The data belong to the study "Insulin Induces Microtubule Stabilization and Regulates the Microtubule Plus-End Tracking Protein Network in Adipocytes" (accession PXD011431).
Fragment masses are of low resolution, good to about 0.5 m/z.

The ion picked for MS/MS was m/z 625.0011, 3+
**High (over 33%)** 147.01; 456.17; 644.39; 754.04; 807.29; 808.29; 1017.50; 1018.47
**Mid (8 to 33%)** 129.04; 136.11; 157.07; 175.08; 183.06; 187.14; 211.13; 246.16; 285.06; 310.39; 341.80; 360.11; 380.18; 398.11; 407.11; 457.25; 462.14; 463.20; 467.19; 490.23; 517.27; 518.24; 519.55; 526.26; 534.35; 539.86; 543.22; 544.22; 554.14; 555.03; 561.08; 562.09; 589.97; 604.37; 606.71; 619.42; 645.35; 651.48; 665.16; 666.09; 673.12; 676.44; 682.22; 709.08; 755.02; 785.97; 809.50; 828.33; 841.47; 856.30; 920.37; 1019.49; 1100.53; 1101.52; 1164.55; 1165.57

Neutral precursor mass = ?
Neutral mass: 1871.981 Da; formula: (m/z − 1.00728) × 3.

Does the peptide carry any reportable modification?
Yes, the peptide bears oxidation on M8.

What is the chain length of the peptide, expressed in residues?
It contains 17 residues.

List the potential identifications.
SSQGVLHM[Oxidation]PLYTSPIVK [confident]

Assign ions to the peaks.
y1-H2O	129.04
immonium Y	136.11
y1	147.01
b2	175.08
y2	246.16
b3-H2O	285.06
b4	360.11
y4	456.17
y4 isotope	457.25
y5-NH3	526.26
y5	543.22
b6-H2O	554.14
b6-H2O isotope	555.03
y6	644.39
y6 isotope	645.35
y11++	651.48
b7 or b13++	709.08
y14++	785.97
y7	807.29
y7 isotope	808.29
b8	856.30
y8	920.37
y9	1017.50
y9 isotope	1018.47
y10	1164.55

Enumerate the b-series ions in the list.
b2, b4 and b8.

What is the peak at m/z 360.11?
m/z 360.11 is labelled b4, which refers to the first 4 residues (SSQG), charge 1+.

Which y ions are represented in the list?
y1, y2, y4, y5, y6, y7, y8, y9, y10, y11 and y14.